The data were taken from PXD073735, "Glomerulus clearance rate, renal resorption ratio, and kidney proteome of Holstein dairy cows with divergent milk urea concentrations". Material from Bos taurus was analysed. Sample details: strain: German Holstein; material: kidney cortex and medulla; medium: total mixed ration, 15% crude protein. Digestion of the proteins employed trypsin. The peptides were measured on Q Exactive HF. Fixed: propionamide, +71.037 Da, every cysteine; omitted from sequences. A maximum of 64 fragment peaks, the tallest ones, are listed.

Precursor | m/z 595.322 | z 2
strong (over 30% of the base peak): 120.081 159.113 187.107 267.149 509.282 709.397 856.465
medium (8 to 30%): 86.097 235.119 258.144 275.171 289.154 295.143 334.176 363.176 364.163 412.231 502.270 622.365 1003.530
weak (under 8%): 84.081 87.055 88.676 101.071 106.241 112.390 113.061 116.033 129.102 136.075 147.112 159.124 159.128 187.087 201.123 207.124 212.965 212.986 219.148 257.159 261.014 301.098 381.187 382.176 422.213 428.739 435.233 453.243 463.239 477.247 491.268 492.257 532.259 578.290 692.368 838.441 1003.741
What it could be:
- SVFFSLPHQK [0.99]
Formula: C57H84N14O14; Intensity explained: 90%; Cleavages seen: 8 of 9; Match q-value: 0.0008; Measured neutral mass: 1188.629 Da; Stretches of unproven order: S1-V2
Assigned peaks: 84.081 = Imm-K-NH3, 86.097 = Imm-L/I, 101.071 = Imm-Q, 120.081 = Imm-F, 129.102 = y1-H2O, 147.112 = y1, 159.113 = a2, 187.107 = b2, 201.123 = SL internal, 207.124 = PH-CO internal, 235.119 = PH internal, 257.159 = y2-H2O, 258.144 = y2-NH3, 267.149 = FF-CO internal, 275.171 = y2, 295.143 = FF internal, 334.176 = b3, 363.176 = PHQ internal, 364.163 = FFS-H2O internal, 382.176 = FFS internal, 412.231 = y3, 428.739 = y7++, 435.233 = SLPH internal, 491.268 = y4-H2O, 492.257 = y4-NH3, 502.270 = y8++, 509.282 = y4, 622.365 = y5, 692.368 = y6-NH3, 709.397 = y6, 856.465 = y7, 1003.530 = y8